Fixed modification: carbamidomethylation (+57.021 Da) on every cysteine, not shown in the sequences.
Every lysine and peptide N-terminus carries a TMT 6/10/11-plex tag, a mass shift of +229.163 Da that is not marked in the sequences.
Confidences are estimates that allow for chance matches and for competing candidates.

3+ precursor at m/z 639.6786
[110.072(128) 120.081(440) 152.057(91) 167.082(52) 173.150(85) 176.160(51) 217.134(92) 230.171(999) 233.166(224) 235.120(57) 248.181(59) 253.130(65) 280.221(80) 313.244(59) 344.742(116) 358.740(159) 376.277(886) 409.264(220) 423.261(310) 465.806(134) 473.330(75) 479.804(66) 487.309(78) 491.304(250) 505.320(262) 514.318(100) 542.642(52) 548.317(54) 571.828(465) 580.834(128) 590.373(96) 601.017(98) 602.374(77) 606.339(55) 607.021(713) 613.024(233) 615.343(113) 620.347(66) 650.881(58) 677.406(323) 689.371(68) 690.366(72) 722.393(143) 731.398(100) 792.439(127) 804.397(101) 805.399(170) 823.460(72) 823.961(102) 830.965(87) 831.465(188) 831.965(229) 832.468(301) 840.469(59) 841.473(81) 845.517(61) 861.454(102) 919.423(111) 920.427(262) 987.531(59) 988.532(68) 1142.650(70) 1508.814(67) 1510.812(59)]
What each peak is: 376.277 -> y1, 491.304 -> y2, 590.373 -> y3, 677.406 -> y4, 792.439 -> y5, 358.740 -> b2^2, 845.517 -> b3, 423.261 -> b3^2, 479.804 -> b4^2, 861.454 -> y6-98, 514.318 -> b5-98^2, 1142.650 -> b6-98, 571.828 -> b6-98^2, 615.343 -> b7-98^2, 722.393 -> b9-98^2, 607.021 -> prec-98^3, 230.171 -> tag ion
Plausible peptides:
#1 KEELS(+79.97)DSVDK, 0.99
Mass error: +1.4 ppm
Explained intensity: 48%
Backbone bonds with an ion: 8 of 9
Source protein: Transcriptional regulator ATRX (Atrx, Q61687)
Protein positions: 1037-1046
Species: Mus musculus
Residues whose order the peaks leave open: K1-E2

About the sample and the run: The biological source of the sample is Mus musculus. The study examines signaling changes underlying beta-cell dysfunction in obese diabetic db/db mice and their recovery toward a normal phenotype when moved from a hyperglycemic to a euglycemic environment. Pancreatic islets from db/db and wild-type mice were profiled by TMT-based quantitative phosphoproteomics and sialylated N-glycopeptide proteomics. Sample conditions: strain: C57BL/6J; material: pancreatic islets.